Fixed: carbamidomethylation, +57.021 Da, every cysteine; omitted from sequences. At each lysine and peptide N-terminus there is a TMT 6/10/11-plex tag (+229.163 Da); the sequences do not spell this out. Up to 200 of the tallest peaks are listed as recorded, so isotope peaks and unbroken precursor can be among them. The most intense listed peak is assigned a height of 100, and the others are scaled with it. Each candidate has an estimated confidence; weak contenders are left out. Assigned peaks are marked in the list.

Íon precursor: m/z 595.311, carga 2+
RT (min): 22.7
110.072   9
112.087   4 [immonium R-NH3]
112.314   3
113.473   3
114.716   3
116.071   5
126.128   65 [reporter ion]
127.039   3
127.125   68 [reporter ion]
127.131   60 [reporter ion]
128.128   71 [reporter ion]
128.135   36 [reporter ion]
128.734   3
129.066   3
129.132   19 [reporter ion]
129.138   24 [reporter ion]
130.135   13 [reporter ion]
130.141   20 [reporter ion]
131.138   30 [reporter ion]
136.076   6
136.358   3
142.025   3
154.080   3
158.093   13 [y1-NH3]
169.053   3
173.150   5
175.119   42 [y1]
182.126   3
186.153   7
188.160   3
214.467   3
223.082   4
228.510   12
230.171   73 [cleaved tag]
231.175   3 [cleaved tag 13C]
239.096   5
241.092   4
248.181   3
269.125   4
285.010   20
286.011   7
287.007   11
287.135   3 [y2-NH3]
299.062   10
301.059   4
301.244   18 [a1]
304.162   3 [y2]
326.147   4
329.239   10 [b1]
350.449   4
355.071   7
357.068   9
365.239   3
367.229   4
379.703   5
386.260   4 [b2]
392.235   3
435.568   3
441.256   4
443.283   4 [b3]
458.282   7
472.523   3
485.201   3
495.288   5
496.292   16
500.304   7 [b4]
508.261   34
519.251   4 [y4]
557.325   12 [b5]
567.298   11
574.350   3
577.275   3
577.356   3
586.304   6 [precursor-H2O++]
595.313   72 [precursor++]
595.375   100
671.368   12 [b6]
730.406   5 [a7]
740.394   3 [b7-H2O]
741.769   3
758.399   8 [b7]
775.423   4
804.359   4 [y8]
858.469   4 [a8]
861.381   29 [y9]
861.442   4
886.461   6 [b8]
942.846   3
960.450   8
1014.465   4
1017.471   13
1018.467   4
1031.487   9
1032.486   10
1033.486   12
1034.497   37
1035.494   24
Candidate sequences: {"VGGGGNSQER": "near certain"}
Calculated mass: 1188.6050 Da; Cleavages seen: 9 of 9; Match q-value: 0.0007; Precursor neutral mass: 1188.607 Da; Specificity: one end was not made by the enzyme; Residues the ladder does not order: none

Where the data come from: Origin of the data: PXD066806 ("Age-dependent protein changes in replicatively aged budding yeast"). The analysed material came from Saccharomyces cerevisiae. Sample conditions: strain: BY4743 (diploid); material: isolated nuclei. Digestion protease: trypsin. Data were collected on Q Exactive.